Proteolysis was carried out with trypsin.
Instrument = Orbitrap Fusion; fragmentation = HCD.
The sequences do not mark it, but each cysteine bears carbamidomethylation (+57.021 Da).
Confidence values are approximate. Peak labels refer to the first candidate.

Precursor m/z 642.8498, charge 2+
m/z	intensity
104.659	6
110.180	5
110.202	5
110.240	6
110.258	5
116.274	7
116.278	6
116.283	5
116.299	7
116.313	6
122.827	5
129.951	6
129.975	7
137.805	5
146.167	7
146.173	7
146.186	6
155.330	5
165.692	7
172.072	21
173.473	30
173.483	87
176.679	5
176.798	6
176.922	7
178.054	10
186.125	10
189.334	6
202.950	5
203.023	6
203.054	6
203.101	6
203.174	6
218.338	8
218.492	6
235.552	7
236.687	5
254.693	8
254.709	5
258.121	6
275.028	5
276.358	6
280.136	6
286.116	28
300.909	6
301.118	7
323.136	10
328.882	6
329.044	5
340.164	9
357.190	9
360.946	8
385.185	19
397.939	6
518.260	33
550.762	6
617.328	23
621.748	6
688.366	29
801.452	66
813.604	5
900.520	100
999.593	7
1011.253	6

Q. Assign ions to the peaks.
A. y5+ (518.260); y6+ +V (617.328); y7+ +A (688.366); y8+ +L (801.452); y9+ +V (900.520); y10+ +V (999.593); b2+ +GN (172.072); b3+ +N (286.116); b4+ +V (385.185); a3+ (258.121); a4+ (357.190); int(GQD) (301.118)

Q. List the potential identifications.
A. GNNVVLAVGQDAK
Posterior probability: 99%

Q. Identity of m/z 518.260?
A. At m/z 518.260: y5+, corresponding to the last 5 residues (GQDAK), charge 1+.

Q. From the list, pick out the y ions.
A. y5, y6, y7, y8, y9 and y10.

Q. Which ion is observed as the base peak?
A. The annotation at m/z 900.520 is y9+, which stands for the last 9 residues (VLAVGQDAK), charge 1+.

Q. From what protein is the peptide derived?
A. Cell shape-determining protein MreB (mreB-1, Q72DZ0), residues 50 to 62.